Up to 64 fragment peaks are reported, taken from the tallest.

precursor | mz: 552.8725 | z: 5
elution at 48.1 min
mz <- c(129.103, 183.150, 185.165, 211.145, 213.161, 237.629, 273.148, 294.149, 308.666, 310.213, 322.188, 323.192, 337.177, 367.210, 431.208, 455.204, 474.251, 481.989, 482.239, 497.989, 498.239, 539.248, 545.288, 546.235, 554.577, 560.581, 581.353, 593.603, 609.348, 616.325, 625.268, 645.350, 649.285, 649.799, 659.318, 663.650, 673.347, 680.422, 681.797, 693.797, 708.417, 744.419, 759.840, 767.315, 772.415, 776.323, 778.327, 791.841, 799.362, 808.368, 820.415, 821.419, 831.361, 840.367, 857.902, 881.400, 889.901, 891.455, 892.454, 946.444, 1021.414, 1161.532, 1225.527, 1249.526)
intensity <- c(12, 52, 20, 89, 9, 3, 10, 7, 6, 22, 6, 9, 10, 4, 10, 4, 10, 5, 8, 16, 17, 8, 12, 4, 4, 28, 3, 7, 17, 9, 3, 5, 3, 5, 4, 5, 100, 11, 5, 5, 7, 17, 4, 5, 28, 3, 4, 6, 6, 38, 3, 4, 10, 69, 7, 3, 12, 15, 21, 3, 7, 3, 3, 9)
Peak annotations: 294.149 is y2 | 431.208 is y3 | 546.235 is y4 | 659.318 is y5 | 1225.527 is y10 | 681.797 is y11++ | 791.841 is y13++ | 840.367 is y14++ | 560.581 is y14+++ | 889.901 is y15++ | 593.603 is y15+++ | 946.444 is y16++ | 663.650 is y17+++ | 474.251 is b4 | 237.629 is b4++ | 545.288 is b5 | 273.148 is b5++ | 616.325 is b6 | 308.666 is b6++ | 673.347 is b7 | 337.177 is b7++ | 772.415 is b8 | 129.103 is y1-H2O | 367.210 is y3-CH4SO | 482.239 is y4-CH4SO | 1161.532 is y10-CH4SO | 649.799 is y11-CH4SO++ | 759.840 is y13-CH4SO++ | 808.368 is y14-CH4SO++ | 831.361 is y14-H2O++ | 857.902 is y15-CH4SO++ | 708.417 is b8-CH4SO | 609.348 is b13-H2O++ | 645.350 is a7 | 744.419 is a8 | 183.150 is int PL-CO | 185.165 is int LV-CO | 211.145 is int PL | 213.161 is int LV | 310.213 is int VPL | 455.204 is int PGYH | 649.285 is int PGYHGH
Peptide: RIM(ox)GAAGVPLVPGYHGHEQDIDHM(ox)K
Assignment confidence: confident
Calculated monoisotopic mass: 2759.3272 Da
Error: -0.4 ppm
Share of listed intensity explained: 80%
Backbone bonds with an ion: 15 of 24
Measured neutral mass: 2759.326 Da
Residues whose order the peaks leave open: R1-G4, G13-Y14, G16-D20, M24-K25

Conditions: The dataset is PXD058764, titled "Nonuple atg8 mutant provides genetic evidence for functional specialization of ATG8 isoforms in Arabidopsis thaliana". Source species: Arabidopsis thaliana. The study tests whether the nine ATG8 isoforms of Arabidopsis thaliana have specialised functions, using a nonuple atg8 mutant complemented with single isoforms. Proximity labelling proteomics (TurboID fused to ATG8A or ATG8H, with TurboID alone as control) in seedlings under nitrogen starvation or control medium identifies isoform-specific interactors. The sample: strain: Col-0; material: seedlings, 7-day-old; extract: streptavidin pull-down of biotinylated proteins, on-bead trypsin digest. The proteins were cleaved with trypsin. MS instrument: Orbitrap Exploris 480 | fragmentation: HCD.